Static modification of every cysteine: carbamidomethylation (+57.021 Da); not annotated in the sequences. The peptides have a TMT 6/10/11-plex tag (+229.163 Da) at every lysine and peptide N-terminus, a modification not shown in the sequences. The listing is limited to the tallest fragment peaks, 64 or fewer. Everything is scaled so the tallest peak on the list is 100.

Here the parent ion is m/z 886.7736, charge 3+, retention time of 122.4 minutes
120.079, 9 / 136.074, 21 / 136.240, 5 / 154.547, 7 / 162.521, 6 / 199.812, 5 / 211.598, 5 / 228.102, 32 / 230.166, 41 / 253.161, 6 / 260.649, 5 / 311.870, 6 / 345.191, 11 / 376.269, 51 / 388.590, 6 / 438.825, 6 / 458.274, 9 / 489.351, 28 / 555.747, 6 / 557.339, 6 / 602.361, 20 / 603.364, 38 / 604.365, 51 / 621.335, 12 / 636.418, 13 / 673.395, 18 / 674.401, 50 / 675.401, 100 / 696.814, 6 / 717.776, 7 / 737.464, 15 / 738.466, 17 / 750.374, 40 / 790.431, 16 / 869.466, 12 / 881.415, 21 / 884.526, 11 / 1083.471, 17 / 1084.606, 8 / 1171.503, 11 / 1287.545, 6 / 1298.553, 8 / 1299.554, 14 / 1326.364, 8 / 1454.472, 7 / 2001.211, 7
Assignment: DLYQ[Deamidated]MSDSQLYEAFTFLK
Conf.: near certain, 99%
Runners-up: -
Error: -13.2 ppm | Cleavages seen: 13 of 17 | Source protein: Dihydropyrimidinase-related protein 1 (Crmp1, P97427) | Residues the ladder does not order: S6-D7, S8-Q9, L10-Y11, E12-A13
Peaks accounted for:
376.269,y(1)
230.166,cleaved tag
750.374,b(4)
489.351,y(2)
881.415,b(5)
136.074,imm(Y)
1083.471,b(7)
737.464,y(4)
636.418,y(3)
621.335,b(3)
345.191,b(1)
884.526,y(5)
120.079,imm(F)
458.274,b(2)
1298.553,b(9)
1084.606,y(7)

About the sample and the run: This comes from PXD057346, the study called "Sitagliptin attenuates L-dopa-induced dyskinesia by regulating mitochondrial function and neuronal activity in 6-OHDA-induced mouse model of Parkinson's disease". Species sampled: Mus musculus. Conditions of this sample: run type: fraction series; material: striatum; mixed conditions: vehicle + L-dopa and sitagliptin + L-dopa; fraction: fraction 07. enzyme=trypsin. Recorded with HCD fragmentation (instrument: Orbitrap Exploris 240).